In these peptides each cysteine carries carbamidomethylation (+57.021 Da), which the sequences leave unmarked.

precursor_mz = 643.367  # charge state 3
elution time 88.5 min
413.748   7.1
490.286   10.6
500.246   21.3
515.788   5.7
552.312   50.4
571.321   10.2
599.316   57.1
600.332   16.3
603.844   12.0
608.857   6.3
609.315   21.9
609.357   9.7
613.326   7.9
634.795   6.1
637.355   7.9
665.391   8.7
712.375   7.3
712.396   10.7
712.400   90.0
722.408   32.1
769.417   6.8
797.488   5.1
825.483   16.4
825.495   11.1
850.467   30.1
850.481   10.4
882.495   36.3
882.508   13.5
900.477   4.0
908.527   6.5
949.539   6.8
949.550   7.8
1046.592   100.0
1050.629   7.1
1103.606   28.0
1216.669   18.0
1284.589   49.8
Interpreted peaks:
609.315: y5
722.408: y6
850.467: y7
949.539: y8
1046.592: y9
1103.606: y10
552.312: y10(2+)
608.857: y11(2+)
665.391: y12(2+)
500.246: b6
599.316: b7
712.400: b8
825.483: b9
882.508: b10
490.286: b11(2+)
603.844: b13(2+)
600.332: y11-NH3(2+)
882.495: b18-H2O(2+)
571.321: a7
797.488: a9
637.355: prec-H2O(3+)
Proposed peptide: KDGGAAVLLGPVQLADYLK (confident)
Modified residues: none
Share of listed intensity explained: 77%
Bond coverage: 9 of 18
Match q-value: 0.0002
Precursor neutral mass: 1927.079 Da

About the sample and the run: Protein cleavage by trypsin. Mass spectrometer: timsTOF HT.